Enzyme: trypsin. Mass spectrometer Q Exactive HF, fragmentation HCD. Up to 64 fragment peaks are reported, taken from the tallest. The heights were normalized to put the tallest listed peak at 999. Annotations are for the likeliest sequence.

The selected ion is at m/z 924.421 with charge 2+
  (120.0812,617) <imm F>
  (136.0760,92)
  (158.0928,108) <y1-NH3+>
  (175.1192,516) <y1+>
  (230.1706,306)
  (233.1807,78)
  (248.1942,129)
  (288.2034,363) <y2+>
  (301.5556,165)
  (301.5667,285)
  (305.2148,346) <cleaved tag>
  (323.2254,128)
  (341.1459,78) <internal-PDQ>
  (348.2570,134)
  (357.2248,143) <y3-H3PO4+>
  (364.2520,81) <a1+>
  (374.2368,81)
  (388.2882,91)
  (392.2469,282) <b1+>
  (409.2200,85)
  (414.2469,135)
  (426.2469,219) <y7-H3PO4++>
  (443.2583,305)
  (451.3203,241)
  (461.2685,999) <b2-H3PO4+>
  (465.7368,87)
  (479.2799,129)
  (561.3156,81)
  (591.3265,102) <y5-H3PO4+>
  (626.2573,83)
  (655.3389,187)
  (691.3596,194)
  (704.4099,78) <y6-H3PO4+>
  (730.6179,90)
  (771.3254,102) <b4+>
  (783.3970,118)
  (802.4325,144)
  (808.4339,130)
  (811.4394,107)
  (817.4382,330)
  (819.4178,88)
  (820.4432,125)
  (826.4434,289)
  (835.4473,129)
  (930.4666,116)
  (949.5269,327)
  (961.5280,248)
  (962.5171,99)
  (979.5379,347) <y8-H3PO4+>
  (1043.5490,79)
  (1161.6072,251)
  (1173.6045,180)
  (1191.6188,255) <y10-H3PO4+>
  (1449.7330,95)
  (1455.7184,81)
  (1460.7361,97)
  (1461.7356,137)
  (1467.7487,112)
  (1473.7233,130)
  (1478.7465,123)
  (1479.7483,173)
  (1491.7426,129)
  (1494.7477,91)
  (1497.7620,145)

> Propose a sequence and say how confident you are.
1. [TMTpro]-SS[Phospho]PDQFLFSS[Phospho]LR 0.95

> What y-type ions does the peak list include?
y1 and y2.

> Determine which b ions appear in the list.
b1 and b4.

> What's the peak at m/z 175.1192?
Peak at m/z 175.1192, assigned y1+: the last residue (R), charge 1+.